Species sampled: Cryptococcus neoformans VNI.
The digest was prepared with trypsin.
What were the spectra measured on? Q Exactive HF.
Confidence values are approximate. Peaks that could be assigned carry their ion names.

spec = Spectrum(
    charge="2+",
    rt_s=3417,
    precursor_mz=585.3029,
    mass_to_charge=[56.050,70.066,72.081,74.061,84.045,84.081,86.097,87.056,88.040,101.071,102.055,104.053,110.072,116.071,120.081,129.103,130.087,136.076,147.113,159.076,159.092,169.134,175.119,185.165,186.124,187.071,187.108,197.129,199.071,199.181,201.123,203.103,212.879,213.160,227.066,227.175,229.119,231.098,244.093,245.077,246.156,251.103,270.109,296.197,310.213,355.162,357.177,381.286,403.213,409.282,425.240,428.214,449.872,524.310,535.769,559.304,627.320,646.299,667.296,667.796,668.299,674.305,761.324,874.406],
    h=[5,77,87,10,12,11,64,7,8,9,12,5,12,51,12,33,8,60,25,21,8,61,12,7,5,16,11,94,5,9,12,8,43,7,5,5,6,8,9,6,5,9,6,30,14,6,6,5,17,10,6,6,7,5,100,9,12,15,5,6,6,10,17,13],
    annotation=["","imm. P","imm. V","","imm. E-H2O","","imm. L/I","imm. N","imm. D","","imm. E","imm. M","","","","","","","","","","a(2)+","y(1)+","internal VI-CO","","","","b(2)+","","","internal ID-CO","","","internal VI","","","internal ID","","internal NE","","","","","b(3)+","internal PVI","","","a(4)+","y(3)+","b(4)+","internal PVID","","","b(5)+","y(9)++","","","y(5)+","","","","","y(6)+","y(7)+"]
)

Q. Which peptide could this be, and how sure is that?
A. {"VPVIDNEPMR": 0.99}

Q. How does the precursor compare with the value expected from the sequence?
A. The mass error is +0.2 ppm, as the calculated m/z is 585.3028.

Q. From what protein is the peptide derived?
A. Multifunctional fusion protein (CNAG_05602, J9W469), residues 10 to 19.

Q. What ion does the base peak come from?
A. Peak at m/z 535.769, assigned y(9)++: the last 9 residues (PVIDNEPMR), charge 2+.